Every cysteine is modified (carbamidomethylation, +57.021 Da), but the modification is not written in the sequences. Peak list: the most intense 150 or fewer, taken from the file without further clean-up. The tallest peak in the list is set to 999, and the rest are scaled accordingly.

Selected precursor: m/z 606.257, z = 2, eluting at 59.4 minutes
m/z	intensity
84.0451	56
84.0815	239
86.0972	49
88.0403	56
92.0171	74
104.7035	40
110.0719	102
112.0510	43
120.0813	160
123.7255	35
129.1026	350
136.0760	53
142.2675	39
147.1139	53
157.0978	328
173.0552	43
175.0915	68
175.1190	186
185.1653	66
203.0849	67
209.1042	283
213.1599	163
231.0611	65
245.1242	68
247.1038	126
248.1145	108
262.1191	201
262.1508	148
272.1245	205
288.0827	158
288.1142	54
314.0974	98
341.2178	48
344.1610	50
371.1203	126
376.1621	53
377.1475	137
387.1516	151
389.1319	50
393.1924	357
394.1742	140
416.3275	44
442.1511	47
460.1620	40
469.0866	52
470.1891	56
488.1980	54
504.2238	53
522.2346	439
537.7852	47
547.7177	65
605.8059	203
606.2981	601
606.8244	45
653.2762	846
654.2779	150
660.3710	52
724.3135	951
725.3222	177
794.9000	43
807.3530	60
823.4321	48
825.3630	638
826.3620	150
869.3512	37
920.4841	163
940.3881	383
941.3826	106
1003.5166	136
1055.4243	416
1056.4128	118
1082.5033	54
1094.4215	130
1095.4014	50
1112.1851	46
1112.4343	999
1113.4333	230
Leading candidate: VGN[Deamidated]DTAMEMSR [99%]
Mods: deamidation on N3
Monoisotopic mass: 1210.4958 Da
Bonds covered: 10 of 10
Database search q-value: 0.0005
Taxon: Staphylococcus aureus
Residues the ladder does not order: none
Annotated peaks: immonium E-H2O (84.0451), immonium D (88.0403), a2 (129.1026), b2 (157.0978), internal-GN[Deamidated] (173.0552), internal-AM-CO (175.0915), y1 (175.1190), internal-AM (203.0849), internal-N[Deamidated]D (231.0611), y2-NH3 (245.1242), y2 (262.1508), b3 (272.1245), internal-GN[Deamidated]D (288.0827), y3-NH3 (376.1621), b4 (387.1516), internal-GN[Deamidated]DT (389.1319), y3 (393.1924), b5-H2O (470.1891), b5 (488.1980), y4-H2O (504.2238), y4 (522.2346), y10-H2O²⁺ (547.7177), y5 (653.2762), y5+i (654.2779), y6 (724.3135), y6+i (725.3222), y7-H2O (807.3530), y7 (825.3630), y7+i (826.3620), y8 (940.3881), y9 (1055.4243), y10-H2O (1094.4215), y10-NH3 (1095.4014), y10 (1112.4343), y10+i (1113.4333)

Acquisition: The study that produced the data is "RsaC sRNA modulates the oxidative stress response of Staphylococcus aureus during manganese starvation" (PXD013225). Species of origin: Staphylococcus aureus. Cytoplasmic protein extracts from cells grown 6 h, trypsin digestion, label-free spectral count nanoLC-MS/MS (TripleTOF 5600 or Q Exactive), in triplicate. Sample conditions: material: cytoplasmic proteins; method: label-free nanoLC-MS/MS. The proteins were cleaved with trypsin.